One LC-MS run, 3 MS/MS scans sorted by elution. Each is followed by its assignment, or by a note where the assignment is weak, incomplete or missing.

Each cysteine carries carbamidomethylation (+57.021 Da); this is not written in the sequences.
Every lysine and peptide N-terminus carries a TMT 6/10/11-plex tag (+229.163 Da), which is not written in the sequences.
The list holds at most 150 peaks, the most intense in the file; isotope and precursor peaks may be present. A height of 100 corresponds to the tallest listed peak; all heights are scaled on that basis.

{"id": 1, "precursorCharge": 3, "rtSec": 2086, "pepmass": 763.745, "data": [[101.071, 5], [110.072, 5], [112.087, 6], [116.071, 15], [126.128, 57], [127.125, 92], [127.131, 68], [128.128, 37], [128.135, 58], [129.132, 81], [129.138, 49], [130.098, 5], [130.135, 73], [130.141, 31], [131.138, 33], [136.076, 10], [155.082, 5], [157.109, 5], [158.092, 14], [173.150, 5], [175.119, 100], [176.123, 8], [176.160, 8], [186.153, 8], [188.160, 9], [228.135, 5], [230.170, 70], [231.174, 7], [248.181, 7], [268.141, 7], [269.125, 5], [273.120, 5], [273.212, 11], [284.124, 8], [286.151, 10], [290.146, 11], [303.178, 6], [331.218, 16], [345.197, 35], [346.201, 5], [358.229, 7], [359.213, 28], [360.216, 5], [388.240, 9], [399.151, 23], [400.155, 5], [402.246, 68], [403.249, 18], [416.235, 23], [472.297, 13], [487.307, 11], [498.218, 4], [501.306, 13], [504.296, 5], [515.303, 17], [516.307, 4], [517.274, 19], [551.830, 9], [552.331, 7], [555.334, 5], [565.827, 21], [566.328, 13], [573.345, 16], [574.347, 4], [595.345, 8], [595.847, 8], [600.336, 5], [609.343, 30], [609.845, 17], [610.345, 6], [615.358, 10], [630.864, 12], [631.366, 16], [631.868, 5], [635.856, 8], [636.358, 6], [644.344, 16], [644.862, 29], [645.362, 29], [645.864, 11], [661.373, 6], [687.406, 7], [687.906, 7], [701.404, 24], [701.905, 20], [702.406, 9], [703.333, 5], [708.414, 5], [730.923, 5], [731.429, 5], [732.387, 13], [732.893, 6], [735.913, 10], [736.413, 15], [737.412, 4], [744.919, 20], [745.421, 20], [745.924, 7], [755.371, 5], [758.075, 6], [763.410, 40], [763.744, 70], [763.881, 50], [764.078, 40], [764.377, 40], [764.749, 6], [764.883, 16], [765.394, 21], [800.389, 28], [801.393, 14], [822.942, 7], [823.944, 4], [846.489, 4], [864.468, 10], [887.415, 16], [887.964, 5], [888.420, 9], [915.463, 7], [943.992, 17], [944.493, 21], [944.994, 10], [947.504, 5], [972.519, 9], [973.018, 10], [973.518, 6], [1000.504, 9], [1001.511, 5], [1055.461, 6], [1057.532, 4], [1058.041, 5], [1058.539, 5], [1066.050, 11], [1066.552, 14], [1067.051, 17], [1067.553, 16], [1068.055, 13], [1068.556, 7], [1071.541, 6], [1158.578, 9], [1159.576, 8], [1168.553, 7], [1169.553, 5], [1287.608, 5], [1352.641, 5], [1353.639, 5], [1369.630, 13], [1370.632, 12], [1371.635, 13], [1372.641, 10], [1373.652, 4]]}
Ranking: {"DAVEKESALSPGEDVQR picked at isotope +1": 0.99}
Calculated monoisotopic mass: 2287.2061 Da; Share of listed intensity explained: 72%; Precursor neutral mass: 2288.213 Da (M+1 peak); Stretches of unproven order: G12-E13
Peak assignments: 175.12 is y1, 303.18 is y2, 402.25 is y3, 517.27 is y4, 703.33 is y6, 800.39 is y7, 887.42 is y8, 1000.50 is y9, 1071.54 is y10, 1158.58 is y11, 1287.61 is y12, 822.94 is y13 2+, 972.52 is y16 2+, 345.20 is b1, 416.24 is b2, 515.30 is b3, 644.34 is b4, 501.31 is b5 2+, 565.83 is b6 2+, 609.34 is b7 2+, 644.86 is b8 2+, 701.40 is b9 2+, 744.92 is b10 2+, 943.99 is b14 2+, 157.11 is y1-H2O, 158.09 is y1-NH3, 286.15 is y2-NH3, 600.34 is b7-H2O 2+, 635.86 is b8-H2O 2+, 735.91 is b10-H2O 2+, 736.41 is b10-NH3 2+, 388.24 is a2, 487.31 is a3, 763.41 is precursor 3+, 155.08 is internal PG, 228.14 is internal VQ, 284.12 is internal PGE, 399.15 is internal PGED, 498.22 is internal PGEDV, 101.07 is imm(Q), 112.09 is imm(R-NH3), 230.17 is cleaved tag, 126.13 is tag reporter, 127.13 is tag reporter, 127.13 is tag reporter, 128.13 is tag reporter, 128.14 is tag reporter, 129.13 is tag reporter, 129.14 is tag reporter, 130.14 is tag reporter, 130.14 is tag reporter, 131.14 is tag reporter, 176.12 is y1 isotope, 231.17 is cleaved tag isotope, 346.20 is b1 isotope, 400.16 is internal PGED isotope, 403.25 is y3 isotope, 516.31 is b3 isotope, 566.33 is b6 2+ isotope, 609.85 is b7 2+ isotope, 610.35 is b7 2+ 2nd isotope, 636.36 is b8-H2O 2+ isotope, 645.36 is b8 2+ isotope, 645.86 is b8 2+ 2nd isotope, 701.91 is b9 2+ isotope, 702.41 is b9 2+ 2nd isotope, 745.42 is b10 2+ isotope, 745.92 is b10 2+ 2nd isotope, 763.74 is precursor 3+ isotope, 764.08 is precursor 3+ 2nd isotope, 801.39 is y7 isotope, 888.42 is y8 isotope, 944.49 is b14 2+ isotope, 944.99 is b14 2+ 2nd isotope, 973.02 is y16 2+ isotope, 973.52 is y16 2+ 2nd isotope, 1001.51 is y9 isotope, 1159.58 is y11 isotope

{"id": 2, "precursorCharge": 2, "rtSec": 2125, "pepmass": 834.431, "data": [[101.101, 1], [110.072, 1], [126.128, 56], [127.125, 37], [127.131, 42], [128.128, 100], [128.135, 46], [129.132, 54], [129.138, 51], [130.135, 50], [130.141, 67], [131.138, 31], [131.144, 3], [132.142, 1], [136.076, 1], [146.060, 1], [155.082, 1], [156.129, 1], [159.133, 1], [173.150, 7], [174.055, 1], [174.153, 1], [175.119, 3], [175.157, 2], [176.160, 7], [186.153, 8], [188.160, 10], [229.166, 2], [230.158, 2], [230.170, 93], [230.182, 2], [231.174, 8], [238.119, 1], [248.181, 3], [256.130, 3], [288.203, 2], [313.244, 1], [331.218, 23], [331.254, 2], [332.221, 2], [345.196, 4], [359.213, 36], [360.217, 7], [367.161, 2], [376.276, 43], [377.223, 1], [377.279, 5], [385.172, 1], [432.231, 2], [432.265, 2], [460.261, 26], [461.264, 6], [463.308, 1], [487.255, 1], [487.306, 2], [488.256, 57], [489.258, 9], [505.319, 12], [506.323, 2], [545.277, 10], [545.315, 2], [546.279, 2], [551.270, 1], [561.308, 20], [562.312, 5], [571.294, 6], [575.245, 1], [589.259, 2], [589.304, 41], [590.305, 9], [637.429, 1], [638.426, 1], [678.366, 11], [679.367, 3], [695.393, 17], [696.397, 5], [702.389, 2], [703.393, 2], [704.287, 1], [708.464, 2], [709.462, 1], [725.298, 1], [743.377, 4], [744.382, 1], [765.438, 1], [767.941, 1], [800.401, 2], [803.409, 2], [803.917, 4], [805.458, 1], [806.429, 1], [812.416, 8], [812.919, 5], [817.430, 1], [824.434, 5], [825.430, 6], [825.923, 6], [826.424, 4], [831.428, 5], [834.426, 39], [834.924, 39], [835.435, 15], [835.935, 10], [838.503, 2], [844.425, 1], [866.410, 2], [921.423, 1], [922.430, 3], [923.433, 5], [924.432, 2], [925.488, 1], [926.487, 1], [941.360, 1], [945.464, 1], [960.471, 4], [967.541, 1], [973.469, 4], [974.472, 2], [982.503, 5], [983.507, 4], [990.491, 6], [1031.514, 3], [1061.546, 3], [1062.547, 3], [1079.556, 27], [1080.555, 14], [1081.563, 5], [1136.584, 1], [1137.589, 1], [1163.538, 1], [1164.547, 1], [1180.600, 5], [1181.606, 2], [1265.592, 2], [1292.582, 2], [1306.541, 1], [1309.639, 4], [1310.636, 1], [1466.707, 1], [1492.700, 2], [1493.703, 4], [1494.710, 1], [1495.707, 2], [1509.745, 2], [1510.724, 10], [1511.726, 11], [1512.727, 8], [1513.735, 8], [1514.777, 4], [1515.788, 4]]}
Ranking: {"EETPGTEW[Trp->Kynurenin]EK": 0.90}
Calculated monoisotopic mass: 1666.8456 Da; Share of listed intensity explained: 82%; Precursor neutral mass: 1666.847 Da; Stretches of unproven order: none
Peak assignments: 376.28 is y1, 505.32 is y2, 695.39 is y3, 824.43 is y4, 925.49 is y5, 982.50 is y6, 1079.56 is y7, 1180.60 is y8, 1309.64 is y9, 359.21 is b1, 488.26 is b2, 589.30 is b3, 743.38 is b5, 844.43 is b6, 973.47 is b7, 1163.54 is b8, 1292.58 is b9, 487.31 is y2-H2O, 678.37 is y3-NH3, 806.43 is y4-H2O, 1061.55 is y7-H2O, 571.29 is b3-H2O, 331.22 is a1, 460.26 is a2, 561.31 is a3, 825.43 is precursor-H2O 2+, 834.43 is precursor 2+, 155.08 is internal PG, 238.12 is internal TPG-H2O, 256.13 is internal TPG, 385.17 is internal ETPG, 575.25 is internal PGTEW[Trp->Kynurenin], 704.29 is internal PGTEW[Trp->Kynurenin]E, 230.17 is cleaved tag, 126.13 is tag reporter, 127.13 is tag reporter, 127.13 is tag reporter, 128.13 is tag reporter, 128.14 is tag reporter, 129.13 is tag reporter, 129.14 is tag reporter, 130.14 is tag reporter, 130.14 is tag reporter, 131.14 is tag reporter, 131.14 is tag reporter, 132.14 is tag reporter isotope, 231.17 is cleaved tag isotope, 332.22 is a1 isotope, 360.22 is b1 isotope, 377.28 is y1 isotope, 461.26 is a2 isotope, 489.26 is b2 isotope, 506.32 is y2 isotope, 562.31 is a3 isotope, 590.31 is b3 isotope, 679.37 is y3-NH3 isotope, 696.40 is y3 isotope, 744.38 is b5 isotope, 834.92 is precursor 2+ isotope, 926.49 is y5 isotope, 974.47 is b7 isotope, 983.51 is y6 isotope, 1062.55 is y7-H2O isotope, 1080.56 is y7 isotope, 1081.56 is y7 2nd isotope, 1164.55 is b8 isotope, 1181.61 is y8 isotope, 1310.64 is y9 isotope

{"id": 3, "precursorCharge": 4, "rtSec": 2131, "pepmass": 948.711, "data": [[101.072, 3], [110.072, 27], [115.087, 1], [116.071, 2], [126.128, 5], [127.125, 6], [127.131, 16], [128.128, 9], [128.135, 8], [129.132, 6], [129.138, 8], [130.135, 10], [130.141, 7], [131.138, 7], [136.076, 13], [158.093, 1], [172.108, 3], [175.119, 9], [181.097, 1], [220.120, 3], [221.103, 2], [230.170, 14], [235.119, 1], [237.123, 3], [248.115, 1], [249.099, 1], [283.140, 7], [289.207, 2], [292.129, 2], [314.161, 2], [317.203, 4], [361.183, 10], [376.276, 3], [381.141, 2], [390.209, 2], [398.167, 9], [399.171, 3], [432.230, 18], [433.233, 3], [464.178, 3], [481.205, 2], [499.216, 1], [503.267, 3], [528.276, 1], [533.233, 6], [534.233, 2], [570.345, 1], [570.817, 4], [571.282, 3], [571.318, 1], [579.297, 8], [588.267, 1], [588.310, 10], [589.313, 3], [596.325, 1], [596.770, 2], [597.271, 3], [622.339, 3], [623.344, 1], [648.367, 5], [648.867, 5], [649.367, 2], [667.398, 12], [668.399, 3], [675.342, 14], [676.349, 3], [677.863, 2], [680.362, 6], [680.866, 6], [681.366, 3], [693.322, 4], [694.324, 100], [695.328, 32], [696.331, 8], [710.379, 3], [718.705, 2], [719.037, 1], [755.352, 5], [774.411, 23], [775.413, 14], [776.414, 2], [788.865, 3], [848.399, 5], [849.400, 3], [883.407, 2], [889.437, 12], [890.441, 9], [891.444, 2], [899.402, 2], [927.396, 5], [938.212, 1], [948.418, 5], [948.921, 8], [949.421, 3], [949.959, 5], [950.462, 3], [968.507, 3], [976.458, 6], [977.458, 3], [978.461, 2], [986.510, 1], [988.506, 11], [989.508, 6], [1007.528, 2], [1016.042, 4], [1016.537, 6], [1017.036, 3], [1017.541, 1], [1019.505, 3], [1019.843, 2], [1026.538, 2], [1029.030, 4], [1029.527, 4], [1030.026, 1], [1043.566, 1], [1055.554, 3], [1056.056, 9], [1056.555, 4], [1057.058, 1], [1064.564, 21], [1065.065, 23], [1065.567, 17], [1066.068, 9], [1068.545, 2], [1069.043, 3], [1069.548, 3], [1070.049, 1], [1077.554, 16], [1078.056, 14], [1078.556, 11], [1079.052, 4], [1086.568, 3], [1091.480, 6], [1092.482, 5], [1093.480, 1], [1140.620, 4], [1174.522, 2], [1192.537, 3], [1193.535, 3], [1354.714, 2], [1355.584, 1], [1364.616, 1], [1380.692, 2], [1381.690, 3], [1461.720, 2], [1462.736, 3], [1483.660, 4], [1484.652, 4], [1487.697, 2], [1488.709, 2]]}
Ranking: {"SDFDPGQDTYQHPPKDSSGQ[Deamidated]RVDVSPTSQR picked at isotope +1": 0.65, "SDFDPGQDTYQHPPKDSSGQRVDVSPTSQR picked at isotope +2": 0.20, "SDFDPGQDTYQ[Deamidated]HPPKDSSGQRVDVSPTSQR picked at isotope +1": 0.05}
The 1 Da shift has two readings: isotope or deamidation.
Precursor neutral mass: 3790.815 Da (M+1 peak)
Peak assignments, taking the likeliest candidate: 175.12 is y1, 390.21 is y3, 588.31 is y5, 675.34 is y6, 774.41 is y7, 889.44 is y8, 988.51 is y9, 317.20 is b1, 432.23 is b2, 579.30 is b3, 694.32 is b4, 848.40 is b6, 976.46 is b7, 1091.48 is b8, 1192.54 is b9, 1355.58 is b10, 1483.66 is b11, 158.09 is y1-NH3, 571.28 is y5-NH3, 1487.70 is y14-NH3, 1029.03 is y17-NH3 2+, 1174.52 is b9-H2O, 899.40 is b14-NH3 2+, 289.21 is a1, 235.12 is internal HP, 283.14 is internal PGQ, 292.13 is internal YQ, 398.17 is internal DPGQ, 499.22 is internal PGQDT, 570.35 is internal PKD, 667.40 is internal PPKD, 101.07 is imm(Q), 110.07 is imm(H), 136.08 is imm(Y), 230.17 is cleaved tag, 126.13 is tag reporter, 127.13 is tag reporter, 127.13 is tag reporter, 128.13 is tag reporter, 128.14 is tag reporter, 129.13 is tag reporter, 129.14 is tag reporter, 130.14 is tag reporter, 130.14 is tag reporter, 131.14 is tag reporter, 399.17 is internal DPGQ isotope, 433.23 is b2 isotope, 589.31 is y5 isotope, 668.40 is internal PPKD isotope, 676.35 is y6 isotope, 695.33 is b4 isotope, 696.33 is b4 2nd isotope, 775.41 is y7 isotope, 776.41 is y7 2nd isotope, 849.40 is b6 isotope, 890.44 is y8 isotope, 891.44 is y8 2nd isotope, 977.46 is b7 isotope, 978.46 is b7 2nd isotope, 989.51 is y9 isotope, 1029.53 is y17-NH3 2+ isotope, 1030.03 is y17-NH3 2+ 2nd isotope, 1092.48 is b8 isotope, 1093.48 is b8 2nd isotope, 1193.54 is b9 isotope, 1484.65 is b11 isotope, 1488.71 is y14-NH3 isotope

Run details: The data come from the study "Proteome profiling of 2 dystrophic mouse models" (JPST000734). The sample under study is from Mus musculus. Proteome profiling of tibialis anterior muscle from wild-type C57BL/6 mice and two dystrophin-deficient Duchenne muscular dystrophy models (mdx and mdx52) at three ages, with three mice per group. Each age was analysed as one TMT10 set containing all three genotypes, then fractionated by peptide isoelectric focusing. Experimental condition: strain: C57BL/6 background; material: tibialis anterior muscle; health: mixed: healthy and Duchenne muscular dystrophy models; time: 16 weeks of age; multiplexed genotypes: wild type, mdx, mdx52 (3 mice each); fraction: IEF fraction 24. The digest was prepared with trypsin. Instrument: Q Exactive, HCD.